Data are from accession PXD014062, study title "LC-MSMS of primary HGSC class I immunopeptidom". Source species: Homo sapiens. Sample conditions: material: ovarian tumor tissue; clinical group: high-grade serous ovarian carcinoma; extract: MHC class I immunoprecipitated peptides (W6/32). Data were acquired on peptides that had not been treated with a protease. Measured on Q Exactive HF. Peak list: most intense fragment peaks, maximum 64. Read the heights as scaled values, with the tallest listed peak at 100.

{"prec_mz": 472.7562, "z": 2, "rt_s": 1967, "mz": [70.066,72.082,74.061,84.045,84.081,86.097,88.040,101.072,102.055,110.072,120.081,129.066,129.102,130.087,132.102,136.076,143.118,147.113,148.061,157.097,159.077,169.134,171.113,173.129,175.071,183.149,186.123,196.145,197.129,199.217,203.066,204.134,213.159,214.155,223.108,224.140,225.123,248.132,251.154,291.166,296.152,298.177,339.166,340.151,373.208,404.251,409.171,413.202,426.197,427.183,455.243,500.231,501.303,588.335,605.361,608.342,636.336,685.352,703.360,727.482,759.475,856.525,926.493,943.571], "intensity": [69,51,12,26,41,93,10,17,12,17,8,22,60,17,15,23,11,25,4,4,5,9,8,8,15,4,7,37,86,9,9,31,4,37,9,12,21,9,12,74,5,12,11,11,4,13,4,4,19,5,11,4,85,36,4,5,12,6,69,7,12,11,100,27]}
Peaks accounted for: 70.066: P immonium, 84.045: Q-NH3 immonium, 84.081: K-NH3 immonium, 86.097: L/I immonium, 88.040: D immonium, 101.072: a1, 129.102: y1-H2O, 130.087: y1-NH3, 147.113: y1, 175.071: int(DS-CO), 186.123: y2-H2O, 203.066: int(DS), 204.134: y2, 214.155: a2, 224.140: b2-H2O, 225.123: b2-NH3, 251.154: y5(2+), 291.166: y3, 298.177: int(SPL), 339.166: b3-H2O, 340.151: b3-NH3, 404.251: y4, 413.202: int(IDSP), 426.197: b4-H2O, 427.183: b4-NH3, 501.303: y5, 588.335: y6, 636.336: b6-H2O, 685.352: y7-H2O, 703.360: y7
Peptide: QIDSPLSGK
Chance of being right: 99%
Modifications: none; Elemental formula: C40H69N11O15; Share of listed intensity explained: 61%; Bonds covered: 7 of 8; From protein: Vascular cell adhesion protein 1 (VCAM1, P19320); Position in protein: 350-358; Precursor neutral mass: 943.498 Da